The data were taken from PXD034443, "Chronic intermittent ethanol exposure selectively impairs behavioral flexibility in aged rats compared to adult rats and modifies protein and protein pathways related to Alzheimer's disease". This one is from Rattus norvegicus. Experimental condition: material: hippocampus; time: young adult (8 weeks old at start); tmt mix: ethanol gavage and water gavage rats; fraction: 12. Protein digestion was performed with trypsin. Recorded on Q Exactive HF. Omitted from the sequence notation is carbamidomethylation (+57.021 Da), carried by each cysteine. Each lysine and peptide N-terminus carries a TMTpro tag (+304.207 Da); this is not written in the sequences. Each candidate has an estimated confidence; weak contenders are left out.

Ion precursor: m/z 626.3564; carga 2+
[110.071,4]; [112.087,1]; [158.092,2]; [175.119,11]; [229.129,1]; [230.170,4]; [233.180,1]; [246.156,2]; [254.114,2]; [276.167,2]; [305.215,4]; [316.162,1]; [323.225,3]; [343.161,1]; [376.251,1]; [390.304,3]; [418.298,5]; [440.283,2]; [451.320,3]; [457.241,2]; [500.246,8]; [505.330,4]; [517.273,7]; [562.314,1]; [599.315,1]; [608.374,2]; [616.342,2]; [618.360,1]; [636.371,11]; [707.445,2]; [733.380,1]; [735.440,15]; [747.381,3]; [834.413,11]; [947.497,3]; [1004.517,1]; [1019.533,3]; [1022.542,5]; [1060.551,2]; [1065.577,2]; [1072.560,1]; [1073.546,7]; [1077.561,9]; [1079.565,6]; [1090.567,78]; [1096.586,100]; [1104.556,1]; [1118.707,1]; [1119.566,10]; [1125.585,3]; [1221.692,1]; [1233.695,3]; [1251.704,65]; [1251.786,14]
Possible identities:
1. LSMVPSSAR: high, 99%
Calculated mass: 1250.6977 Da; Error: +0.4 ppm; Matched intensity: 37%; Precursor neutral mass: 1250.698 Da; Order taken from the database: P5-S7
Identified fragments:
[110.071,4] unknown; [112.087,1] imm R-NH3; [158.092,2] y1-NH3; [175.119,11] y1; [229.129,1] y2-NH3; [230.170,4] unknown; [233.180,1] unknown; [246.156,2] y2; [254.114,2] unknown; [276.167,2] unknown; [305.215,4] cleaved tag; [316.162,1] y3-NH3; [323.225,3] unknown; [343.161,1] internal PSSA; [376.251,1] unknown; [390.304,3] a1; [418.298,5] b1; [440.283,2] unknown; [451.320,3] unknown; [457.241,2] unknown; [500.246,8] y5-NH3; [505.330,4] b2; [517.273,7] y5; [562.314,1] unknown; [599.315,1] y6-NH3; [608.374,2] a3; [616.342,2] y6; [618.360,1] b3-H2O; [636.371,11] b3; [707.445,2] a4; [733.380,1] unknown; [735.440,15] b4; [747.381,3] y7; [834.413,11] y8; [947.497,3] unknown; [1004.517,1] unknown; [1019.533,3] unknown; [1022.542,5] unknown; [1060.551,2] unknown; [1065.577,2] unknown; [1072.560,1] unknown; [1073.546,7] unknown; [1077.561,9] unknown; [1079.565,6] unknown; [1090.567,78] unknown; [1096.586,100] unknown; [1104.556,1] unknown; [1118.707,1] unknown; [1119.566,10] unknown; [1125.585,3] unknown; [1221.692,1] unknown; [1233.695,3] unknown; [1251.704,65] parent; [1251.786,14] unknown